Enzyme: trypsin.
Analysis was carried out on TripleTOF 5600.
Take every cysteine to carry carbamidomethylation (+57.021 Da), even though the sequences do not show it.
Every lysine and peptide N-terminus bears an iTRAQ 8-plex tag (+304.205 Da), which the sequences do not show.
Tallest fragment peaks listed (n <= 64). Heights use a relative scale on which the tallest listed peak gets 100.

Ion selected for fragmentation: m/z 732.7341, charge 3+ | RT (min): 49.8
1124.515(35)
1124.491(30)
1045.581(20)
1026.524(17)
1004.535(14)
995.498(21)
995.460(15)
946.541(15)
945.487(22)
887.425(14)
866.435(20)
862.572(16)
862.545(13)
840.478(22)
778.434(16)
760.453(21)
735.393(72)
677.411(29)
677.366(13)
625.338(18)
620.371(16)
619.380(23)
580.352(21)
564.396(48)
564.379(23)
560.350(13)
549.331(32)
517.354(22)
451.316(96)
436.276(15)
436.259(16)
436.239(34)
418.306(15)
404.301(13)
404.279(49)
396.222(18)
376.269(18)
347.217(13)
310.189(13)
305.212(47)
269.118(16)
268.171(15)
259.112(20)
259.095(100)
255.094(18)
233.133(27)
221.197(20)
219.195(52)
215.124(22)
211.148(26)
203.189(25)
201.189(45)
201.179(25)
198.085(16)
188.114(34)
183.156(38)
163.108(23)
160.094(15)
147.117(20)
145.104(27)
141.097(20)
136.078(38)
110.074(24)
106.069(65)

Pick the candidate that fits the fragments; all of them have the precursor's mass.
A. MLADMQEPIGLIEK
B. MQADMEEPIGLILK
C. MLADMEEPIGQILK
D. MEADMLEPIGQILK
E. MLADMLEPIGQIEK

C, sequence MLADMEEPIGQILK. Matching b and y ions: 7 for A, 3 for B, 10 for C, 6 for D and 7 for E.

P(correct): 0.99
Peak labels:
y1	451.316
b4	735.393
y2	564.396
cleaved tag	305.212
b7	1124.515
b2	549.331
b6	995.498
b5	866.435
PIGQ internal	396.222
b1	436.259
b3	620.371
y5	862.572